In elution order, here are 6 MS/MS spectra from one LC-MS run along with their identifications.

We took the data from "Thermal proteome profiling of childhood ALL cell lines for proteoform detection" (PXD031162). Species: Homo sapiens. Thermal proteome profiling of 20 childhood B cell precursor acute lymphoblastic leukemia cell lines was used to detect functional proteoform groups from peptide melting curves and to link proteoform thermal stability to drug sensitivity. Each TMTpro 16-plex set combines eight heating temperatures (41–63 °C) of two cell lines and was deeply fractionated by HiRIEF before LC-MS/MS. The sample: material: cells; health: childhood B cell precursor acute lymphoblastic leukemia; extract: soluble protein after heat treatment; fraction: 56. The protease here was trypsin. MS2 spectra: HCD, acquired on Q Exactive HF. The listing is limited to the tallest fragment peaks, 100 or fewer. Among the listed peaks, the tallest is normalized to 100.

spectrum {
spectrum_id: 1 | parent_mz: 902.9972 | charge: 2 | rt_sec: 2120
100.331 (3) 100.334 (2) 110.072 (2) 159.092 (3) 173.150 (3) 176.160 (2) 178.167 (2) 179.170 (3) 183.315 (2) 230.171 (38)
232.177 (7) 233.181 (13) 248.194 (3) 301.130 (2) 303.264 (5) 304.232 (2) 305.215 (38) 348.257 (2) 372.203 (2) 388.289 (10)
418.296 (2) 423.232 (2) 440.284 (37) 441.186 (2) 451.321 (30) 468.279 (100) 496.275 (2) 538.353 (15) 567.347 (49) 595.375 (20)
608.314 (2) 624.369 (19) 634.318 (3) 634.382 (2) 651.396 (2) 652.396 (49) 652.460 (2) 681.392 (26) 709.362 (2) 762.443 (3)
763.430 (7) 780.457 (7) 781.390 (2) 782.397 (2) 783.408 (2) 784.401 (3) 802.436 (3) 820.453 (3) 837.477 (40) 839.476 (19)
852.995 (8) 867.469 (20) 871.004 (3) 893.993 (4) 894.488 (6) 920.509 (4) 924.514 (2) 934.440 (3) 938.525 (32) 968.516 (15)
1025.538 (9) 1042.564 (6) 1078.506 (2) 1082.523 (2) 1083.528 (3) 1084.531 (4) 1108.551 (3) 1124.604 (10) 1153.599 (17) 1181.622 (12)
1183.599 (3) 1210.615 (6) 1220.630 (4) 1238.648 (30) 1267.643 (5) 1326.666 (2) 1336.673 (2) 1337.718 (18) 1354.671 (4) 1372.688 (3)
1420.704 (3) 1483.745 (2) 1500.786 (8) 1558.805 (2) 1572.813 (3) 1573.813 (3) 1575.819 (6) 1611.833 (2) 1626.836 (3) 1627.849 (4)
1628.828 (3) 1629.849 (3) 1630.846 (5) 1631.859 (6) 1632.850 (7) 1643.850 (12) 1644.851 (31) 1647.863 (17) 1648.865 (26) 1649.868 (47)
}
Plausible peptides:
  (tmtpro)-YVGGWTGQGGSK(tmtpro) (very high)
Labelled peaks: [(159.092, "imm. W"), (301.130, "int GGW"), (305.215, "tag ion"), (440.284, "a1"), (451.321, "y1"), (468.279, "b1"), (538.353, "y2"), (567.347, "b2"), (595.375, "y3"), (624.369, "b3"), (634.382, "y4-H2O"), (652.396, "y4"), (681.392, "b4"), (762.443, "y5-H2O"), (763.430, "y5-NH3"), (780.457, "y5"), (820.453, "y6-NH3"), (837.477, "y6"), (839.476, "a5"), (867.469, "b5"), (893.993, "p-H2O++"), (894.488, "p-NH3++"), (920.509, "y7-H2O"), (938.525, "y7"), (968.516, "b6"), (1025.538, "b7"), (1124.604, "y8"), (1153.599, "b8"), (1181.622, "y9"), (1210.615, "b9"), (1220.630, "y10-H2O"), (1238.648, "y10"), (1267.643, "b10"), (1336.673, "b11-H2O"), (1337.718, "y11"), (1354.671, "b11")]

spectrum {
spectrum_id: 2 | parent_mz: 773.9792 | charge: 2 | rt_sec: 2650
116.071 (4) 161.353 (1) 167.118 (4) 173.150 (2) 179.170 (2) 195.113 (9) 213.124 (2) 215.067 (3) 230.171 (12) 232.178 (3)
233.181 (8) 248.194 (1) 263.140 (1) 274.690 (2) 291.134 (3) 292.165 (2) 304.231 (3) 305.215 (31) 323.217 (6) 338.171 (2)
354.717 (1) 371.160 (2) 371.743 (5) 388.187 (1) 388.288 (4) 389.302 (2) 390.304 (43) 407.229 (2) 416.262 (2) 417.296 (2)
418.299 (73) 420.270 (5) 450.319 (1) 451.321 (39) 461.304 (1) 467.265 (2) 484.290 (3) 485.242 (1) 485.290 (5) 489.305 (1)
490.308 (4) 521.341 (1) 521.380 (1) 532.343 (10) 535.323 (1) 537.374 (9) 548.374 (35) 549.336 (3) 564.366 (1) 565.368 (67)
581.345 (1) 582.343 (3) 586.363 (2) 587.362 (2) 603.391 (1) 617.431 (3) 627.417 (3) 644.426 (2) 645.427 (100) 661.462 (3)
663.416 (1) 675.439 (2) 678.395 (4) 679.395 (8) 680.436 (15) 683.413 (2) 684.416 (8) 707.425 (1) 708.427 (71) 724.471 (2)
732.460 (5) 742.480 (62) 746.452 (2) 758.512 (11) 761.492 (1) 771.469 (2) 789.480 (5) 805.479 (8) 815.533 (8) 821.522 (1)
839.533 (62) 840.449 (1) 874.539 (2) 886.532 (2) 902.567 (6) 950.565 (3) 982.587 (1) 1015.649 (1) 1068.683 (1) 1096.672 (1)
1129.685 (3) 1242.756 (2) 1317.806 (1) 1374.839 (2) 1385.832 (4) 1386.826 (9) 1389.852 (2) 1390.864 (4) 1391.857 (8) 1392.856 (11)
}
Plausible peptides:
  (tmtpro)-IFE(me)PPPPK(tmtpro) (high)
Labelled peaks: [(167.118, "int PP-CO"), (195.113, "int PP"), (263.140, "int FE(me)-CO"), (291.134, "int FE(me)"), (292.165, "int PPP"), (305.215, "tag ion"), (338.171, "int E(me)PP"), (371.743, "y4++"), (388.187, "int FE(me)P"), (390.304, "a1"), (418.299, "b1"), (420.270, "y5++"), (451.321, "y1"), (485.242, "int FE(me)PP"), (537.374, "a2"), (548.374, "y2"), (565.368, "b2"), (627.417, "y3-H2O"), (645.427, "y3"), (680.436, "a3"), (708.427, "b3"), (724.471, "y4-H2O"), (742.480, "y4"), (805.479, "b4"), (839.533, "y5"), (982.587, "y6")]

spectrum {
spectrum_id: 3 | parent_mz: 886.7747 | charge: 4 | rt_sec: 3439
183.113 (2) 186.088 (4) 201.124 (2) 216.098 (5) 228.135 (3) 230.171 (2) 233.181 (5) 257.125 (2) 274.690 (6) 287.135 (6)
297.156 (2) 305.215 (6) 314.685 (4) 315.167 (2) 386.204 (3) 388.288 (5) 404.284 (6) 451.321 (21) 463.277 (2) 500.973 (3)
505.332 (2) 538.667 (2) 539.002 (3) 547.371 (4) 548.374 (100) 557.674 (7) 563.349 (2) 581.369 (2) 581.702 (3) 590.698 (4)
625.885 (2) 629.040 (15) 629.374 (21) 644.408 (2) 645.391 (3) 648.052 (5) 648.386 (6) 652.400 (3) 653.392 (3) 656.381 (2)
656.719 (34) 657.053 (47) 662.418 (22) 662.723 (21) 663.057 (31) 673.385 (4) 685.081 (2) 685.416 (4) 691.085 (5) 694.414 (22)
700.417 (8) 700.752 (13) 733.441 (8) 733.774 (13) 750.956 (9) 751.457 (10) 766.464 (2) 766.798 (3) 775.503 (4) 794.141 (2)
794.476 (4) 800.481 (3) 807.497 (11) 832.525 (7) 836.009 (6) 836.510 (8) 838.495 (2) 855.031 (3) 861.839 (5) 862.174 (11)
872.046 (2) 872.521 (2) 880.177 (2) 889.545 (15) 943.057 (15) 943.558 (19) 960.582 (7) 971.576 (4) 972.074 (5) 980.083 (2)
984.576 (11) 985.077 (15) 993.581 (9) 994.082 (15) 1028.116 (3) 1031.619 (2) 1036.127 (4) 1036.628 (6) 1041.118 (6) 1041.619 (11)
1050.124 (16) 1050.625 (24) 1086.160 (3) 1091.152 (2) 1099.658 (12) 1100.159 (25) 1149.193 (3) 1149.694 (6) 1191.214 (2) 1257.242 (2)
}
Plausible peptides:
  (tmtpro)-VTFPVRVFHLLGVDTLVVTNAAGGLNPK(tmtpro) picked at isotope +1 (high)
  (tmtpro)-VTFPVRVFHLLGVDTLVVTN(deam)AAGGLNPK(tmtpro) (very low)
Labelled peaks (best match): [(183.113, "int VT-H2O"), (186.088, "int NA"), (201.124, "int VT"), (216.098, "int TN"), (228.135, "int LN"), (257.125, "int NAA"), (274.690, "y2++"), (287.135, "int TNA"), (297.156, "int VTN-H2O"), (305.215, "tag ion"), (315.167, "int VTN"), (386.204, "int VTNA"), (404.284, "b1"), (451.321, "y1"), (463.277, "b9+++"), (500.973, "b10+++"), (505.332, "b2"), (538.667, "b11+++"), (539.002, "b11+++ iso1"), (548.374, "y2"), (557.674, "b12+++"), (590.698, "b13+++"), (625.885, "b8++"), (629.040, "b14+++"), (629.374, "b14+++ iso1"), (644.408, "y3-H2O"), (645.391, "y3-NH3"), (652.400, "b3"), (662.418, "y3"), (662.723, "b15+++"), (663.057, "b15+++ iso1"), (694.414, "b9++"), (700.417, "b16+++"), (700.752, "b16+++ iso1"), (733.441, "b17+++"), (733.774, "b17+++ iso1"), (750.956, "b10++"), (751.457, "b10++ iso1"), (766.464, "b18+++"), (766.798, "b18+++ iso1"), (775.503, "y4"), (807.497, "b11++"), (832.525, "y5"), (836.009, "b12++"), (836.510, "b12++ iso1"), (861.839, "b21+++"), (862.174, "b21+++ iso1"), (872.521, "y6-NH3"), (889.545, "y6"), (943.057, "b14++"), (943.558, "y7-NH3"), (960.582, "y7"), (984.576, "b15-H2O++"), (985.077, "b15-H2O++ iso1"), (993.581, "b15++"), (994.082, "b15++ iso1"), (1031.619, "y8"), (1041.118, "b16-H2O++"), (1041.619, "b16-NH3++"), (1050.124, "b16++"), (1050.625, "b16++ iso1"), (1091.152, "b17-NH3++"), (1099.658, "b17++"), (1100.159, "b17++ iso1"), (1149.193, "b18++"), (1149.694, "b18++ iso1")]

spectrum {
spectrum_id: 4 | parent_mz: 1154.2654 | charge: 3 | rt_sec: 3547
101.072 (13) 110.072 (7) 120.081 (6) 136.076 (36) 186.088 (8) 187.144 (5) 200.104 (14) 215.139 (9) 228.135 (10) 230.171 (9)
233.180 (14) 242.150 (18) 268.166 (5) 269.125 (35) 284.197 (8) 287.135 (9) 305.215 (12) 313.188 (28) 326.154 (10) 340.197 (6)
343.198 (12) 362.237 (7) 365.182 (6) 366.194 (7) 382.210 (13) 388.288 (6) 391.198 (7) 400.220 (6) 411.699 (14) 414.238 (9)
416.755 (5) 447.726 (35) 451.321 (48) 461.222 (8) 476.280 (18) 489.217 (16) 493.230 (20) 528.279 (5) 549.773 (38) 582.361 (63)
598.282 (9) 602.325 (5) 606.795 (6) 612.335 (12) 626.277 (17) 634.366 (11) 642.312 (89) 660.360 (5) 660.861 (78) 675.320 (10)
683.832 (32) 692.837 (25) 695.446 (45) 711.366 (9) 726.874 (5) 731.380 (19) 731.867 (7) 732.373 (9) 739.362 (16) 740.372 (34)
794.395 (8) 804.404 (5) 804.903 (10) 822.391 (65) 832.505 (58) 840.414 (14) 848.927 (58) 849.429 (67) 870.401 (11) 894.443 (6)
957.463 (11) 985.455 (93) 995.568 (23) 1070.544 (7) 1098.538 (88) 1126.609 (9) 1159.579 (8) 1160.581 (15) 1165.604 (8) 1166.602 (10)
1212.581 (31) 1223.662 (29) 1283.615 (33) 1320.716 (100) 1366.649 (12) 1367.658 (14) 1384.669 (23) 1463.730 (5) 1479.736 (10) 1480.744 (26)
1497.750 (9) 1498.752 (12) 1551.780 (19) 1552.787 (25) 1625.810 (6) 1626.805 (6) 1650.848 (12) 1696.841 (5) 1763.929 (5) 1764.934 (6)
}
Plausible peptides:
  (tmtpro)-GNWC(cam)YINATLQALVAC(cam)PPMYHLMK(tmtpro) picked at isotope +1 (very high)
Labelled peaks: [(101.072, "imm. Q"), (110.072, "imm. H"), (136.076, "imm. Y"), (186.088, "int NA"), (187.144, "int TL-CO"), (200.104, "int QA"), (215.139, "int TL"), (228.135, "int IN"), (242.150, "int LQ"), (269.125, "int NAT-H2O"), (284.197, "int ALV"), (287.135, "int NAT"), (305.215, "tag ion"), (313.188, "int LQA"), (326.154, "int PPM"), (343.198, "int TLQ"), (362.237, "b1"), (391.198, "int YIN"), (400.220, "int INAT"), (414.238, "int ATLQ"), (416.755, "y4++"), (451.321, "y1"), (476.280, "b2"), (489.217, "int PPMY"), (582.361, "y2"), (612.335, "y7++"), (626.277, "int PPMYH"), (634.366, "a3"), (642.312, "int PMYHL"), (660.861, "y8++"), (695.446, "y3"), (739.362, "int PPMYHL"), (794.395, "a4"), (822.391, "b4"), (832.505, "y4"), (957.463, "a5"), (985.455, "b5"), (995.568, "y5"), (1070.544, "a6"), (1098.538, "b6"), (1126.609, "y6"), (1212.581, "b7"), (1223.662, "y7"), (1283.615, "b8"), (1320.716, "y8"), (1366.649, "b9-H2O"), (1367.658, "b9-H2O iso1"), (1384.669, "b9"), (1463.730, "y9-NH3"), (1479.736, "b10-H2O"), (1480.744, "y9"), (1497.750, "b10"), (1498.752, "b10 iso1"), (1551.780, "y10"), (1552.787, "y10 iso1"), (1625.810, "b11"), (1626.805, "b11 iso1"), (1650.848, "y11"), (1696.841, "b12"), (1763.929, "y12"), (1764.934, "y12 iso1")]

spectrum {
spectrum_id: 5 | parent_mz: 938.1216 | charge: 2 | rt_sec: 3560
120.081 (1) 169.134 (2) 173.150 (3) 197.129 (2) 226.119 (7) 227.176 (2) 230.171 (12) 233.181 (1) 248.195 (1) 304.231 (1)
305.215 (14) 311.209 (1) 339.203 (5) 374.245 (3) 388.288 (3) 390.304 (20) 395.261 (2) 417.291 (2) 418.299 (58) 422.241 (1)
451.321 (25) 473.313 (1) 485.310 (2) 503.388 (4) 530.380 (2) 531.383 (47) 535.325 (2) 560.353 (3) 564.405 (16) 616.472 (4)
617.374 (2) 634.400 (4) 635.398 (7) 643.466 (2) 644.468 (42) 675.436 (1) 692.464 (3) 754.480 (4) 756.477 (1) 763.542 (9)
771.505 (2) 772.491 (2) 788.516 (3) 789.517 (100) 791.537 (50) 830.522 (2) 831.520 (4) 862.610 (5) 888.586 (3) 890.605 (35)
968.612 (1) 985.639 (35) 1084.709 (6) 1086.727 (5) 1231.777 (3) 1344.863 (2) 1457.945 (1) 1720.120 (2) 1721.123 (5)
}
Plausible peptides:
  (tmtpro)-IIIFVPVPQLK(tmtpro) (very high)
Labelled peaks: [(120.081, "imm. F"), (169.134, "int VP-CO"), (197.129, "int VP"), (226.119, "int PQ"), (227.176, "int II"), (305.215, "tag ion"), (339.203, "int PQL"), (374.245, "int IIF"), (390.304, "a1"), (418.299, "b1"), (422.241, "int PVPQ"), (451.321, "y1"), (473.313, "int IIFV"), (503.388, "a2"), (531.383, "b2"), (535.325, "int PVPQL"), (564.405, "y2"), (616.472, "a3"), (644.468, "b3"), (675.436, "y3-NH3"), (692.464, "y3"), (763.542, "a4"), (771.505, "y4-H2O"), (772.491, "y4-NH3"), (789.517, "y4"), (791.537, "b4"), (862.610, "a5"), (888.586, "y5"), (890.605, "b5"), (968.612, "y6-NH3"), (985.639, "y6"), (1084.709, "y7"), (1086.727, "b7"), (1231.777, "y8"), (1344.863, "y9"), (1457.945, "y10")]

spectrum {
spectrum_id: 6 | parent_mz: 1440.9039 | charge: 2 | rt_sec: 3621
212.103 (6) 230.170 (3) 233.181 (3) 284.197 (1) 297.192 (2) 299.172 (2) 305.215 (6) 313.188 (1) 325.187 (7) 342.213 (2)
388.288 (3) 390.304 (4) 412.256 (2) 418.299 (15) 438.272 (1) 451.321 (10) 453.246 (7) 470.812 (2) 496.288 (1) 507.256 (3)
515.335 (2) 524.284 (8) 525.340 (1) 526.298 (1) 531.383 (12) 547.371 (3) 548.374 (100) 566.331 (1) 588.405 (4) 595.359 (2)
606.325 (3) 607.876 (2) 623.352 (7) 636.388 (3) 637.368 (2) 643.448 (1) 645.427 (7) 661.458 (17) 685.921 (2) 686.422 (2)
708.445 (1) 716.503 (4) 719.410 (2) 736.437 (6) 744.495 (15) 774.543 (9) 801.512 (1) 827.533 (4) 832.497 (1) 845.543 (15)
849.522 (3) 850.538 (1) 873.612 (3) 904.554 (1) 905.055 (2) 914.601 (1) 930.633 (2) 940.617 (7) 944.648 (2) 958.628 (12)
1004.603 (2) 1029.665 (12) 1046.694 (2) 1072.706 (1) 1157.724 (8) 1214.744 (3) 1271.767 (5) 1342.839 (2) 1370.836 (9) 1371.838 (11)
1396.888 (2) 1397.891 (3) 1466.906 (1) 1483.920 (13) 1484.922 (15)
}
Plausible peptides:
  (tmtpro)-LLGGVTIAQGGVLPNIQAVLLPK(tmtpro) picked at isotope +1 (high)
Labelled peaks: [(212.103, "int PN"), (284.197, "int AVL"), (299.172, "int QAV"), (305.215, "tag ion"), (313.188, "int IAQ"), (325.187, "int LPN"), (390.304, "a1"), (412.256, "int IQAV"), (418.299, "b1"), (438.272, "int LPNI"), (451.321, "y1"), (453.246, "int PNIQ"), (524.284, "int PNIQA"), (531.383, "b2"), (548.374, "y2"), (588.405, "b3"), (623.352, "int PNIQAV"), (643.448, "y3-H2O"), (645.427, "b4"), (661.458, "y3"), (716.503, "a5"), (744.495, "b5"), (774.543, "y4"), (827.533, "b6-H2O"), (845.543, "b6"), (873.612, "y5"), (930.633, "a7"), (940.617, "b7-H2O"), (944.648, "y6"), (958.628, "b7"), (1029.665, "b8"), (1072.706, "y7"), (1157.724, "b9"), (1214.744, "b10"), (1271.767, "b11"), (1342.839, "a12"), (1370.836, "b12"), (1371.838, "b12 iso1"), (1396.888, "y10"), (1397.891, "y10 iso1"), (1466.906, "b13-NH3"), (1483.920, "b13"), (1484.922, "b13 iso1")]